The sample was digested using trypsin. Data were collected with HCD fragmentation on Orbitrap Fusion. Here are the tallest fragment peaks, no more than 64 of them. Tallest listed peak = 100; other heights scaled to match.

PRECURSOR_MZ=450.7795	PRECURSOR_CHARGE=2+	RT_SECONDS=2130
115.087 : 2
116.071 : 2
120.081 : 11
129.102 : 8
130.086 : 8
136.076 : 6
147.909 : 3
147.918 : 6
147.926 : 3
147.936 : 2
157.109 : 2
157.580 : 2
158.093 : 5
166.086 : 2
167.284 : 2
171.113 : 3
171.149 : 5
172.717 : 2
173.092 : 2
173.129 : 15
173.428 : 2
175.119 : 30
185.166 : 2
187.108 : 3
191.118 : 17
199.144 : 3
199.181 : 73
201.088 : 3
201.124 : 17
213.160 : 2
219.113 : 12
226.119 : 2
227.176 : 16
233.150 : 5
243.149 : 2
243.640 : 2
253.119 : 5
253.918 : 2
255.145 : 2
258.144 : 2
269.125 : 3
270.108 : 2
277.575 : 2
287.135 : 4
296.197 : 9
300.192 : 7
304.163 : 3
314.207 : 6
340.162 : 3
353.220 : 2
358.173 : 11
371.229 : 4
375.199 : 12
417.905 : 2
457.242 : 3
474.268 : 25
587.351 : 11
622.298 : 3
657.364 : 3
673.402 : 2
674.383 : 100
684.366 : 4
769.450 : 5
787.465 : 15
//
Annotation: y1-18 at 157.109 | y1-17 at 158.093 | internal VA at 171.113 | internal AE-28 at 173.092 | internal LS-28 at 173.129 | y1 at 175.119 | internal LV-28 at 185.166 | a2 at 199.181 | internal AE at 201.088 | internal LS at 201.124 | internal LV at 213.160 | b2 at 227.176 | y2-17 at 287.135 | b3-18 at 296.197 | internal SLV at 300.192 | y2 at 304.163 | b3 at 314.207 | y3-17 at 358.173 | internal SLVA at 371.229 | y3 at 375.199 | y4-17 at 457.242 | y4 at 474.268 | y5 at 587.351 | y6 at 674.383 | y7-18 at 769.450 | y7 at 787.465
Suggested sequence: LLSLVAER
Confidence in the match: 0.99
PTMs: none; Theoretical neutral mass: 899.5440 Da; Share of listed intensity explained: 72%; Cleavages seen: 7 of 7; Observed mass: 899.544 Da